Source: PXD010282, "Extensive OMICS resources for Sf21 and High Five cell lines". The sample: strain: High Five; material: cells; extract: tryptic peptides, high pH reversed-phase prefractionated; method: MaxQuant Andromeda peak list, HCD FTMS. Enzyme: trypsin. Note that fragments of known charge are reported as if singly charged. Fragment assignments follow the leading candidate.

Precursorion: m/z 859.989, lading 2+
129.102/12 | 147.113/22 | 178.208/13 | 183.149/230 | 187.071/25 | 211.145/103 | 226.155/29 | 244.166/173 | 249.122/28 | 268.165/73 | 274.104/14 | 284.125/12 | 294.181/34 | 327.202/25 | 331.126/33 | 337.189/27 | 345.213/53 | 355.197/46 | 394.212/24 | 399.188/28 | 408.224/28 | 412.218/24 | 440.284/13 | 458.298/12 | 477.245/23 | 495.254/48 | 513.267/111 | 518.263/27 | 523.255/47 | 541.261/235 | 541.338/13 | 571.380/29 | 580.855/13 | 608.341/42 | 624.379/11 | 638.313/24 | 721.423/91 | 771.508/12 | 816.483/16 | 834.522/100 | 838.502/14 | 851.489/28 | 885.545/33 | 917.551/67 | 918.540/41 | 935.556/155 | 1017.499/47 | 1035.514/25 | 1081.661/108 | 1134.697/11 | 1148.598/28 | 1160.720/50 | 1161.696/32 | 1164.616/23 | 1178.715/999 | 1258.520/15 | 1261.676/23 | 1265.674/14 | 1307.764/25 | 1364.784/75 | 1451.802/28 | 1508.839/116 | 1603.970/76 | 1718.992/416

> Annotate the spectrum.
147.113: y1 +K, 244.166: y2 +P, 345.213: y3 +T, 458.298: y4 +L, 571.380: y5 +L, 771.508: y7 +SL, 885.545: y8 +N, 1081.661: y10 +PV, 541.338: y10++, 1178.715: y11 +P, 1307.764: y12 +E, 1364.784: y13 +G, 1451.802: y14 +S, 1508.839: y15 +G, 211.145: b2 +PL, 268.165: b3 +G, 355.197: b4 +S, 412.218: b5 +G, 541.261: b6 +E, 638.313: b7 +P, 1035.514: b11, 1148.598: b12 +L, 1261.676: b13 +L, 129.102: y1-H2O, 226.155: y2-H2O, 327.202: y3-H2O, 440.284: y4-H2O, 1160.720: y11-H2O, 1161.696: y11-NH3, 580.855: y11-H2O++, 337.189: b4-H2O, 394.212: b5-H2O, 523.255: b6-H2O, 1017.499: b11-H2O, 183.149: a2, 513.267: a6, 851.489: precursor-NH3++, 187.071: internal-GE, 274.104: internal-SGE, 284.125: internal-GEP, 294.181: internal-PPV, 331.126: internal-GSGE, 408.224: internal-PPVN, 495.254: internal-PPVNS, 608.341: internal-PPVNSL

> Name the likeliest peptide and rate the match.
PLGSGEPPVNSLLLTPK
Certainty: 99%

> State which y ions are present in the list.
y1, y2, y3, y4, y5, y7, y8, y10, y11, y12, y13, y14 and y15.

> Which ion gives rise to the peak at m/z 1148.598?
Ion: b12. m/z: 1148.598. Corresponds to the first 12 residues (PLGSGEPPVNSL), charge 1+.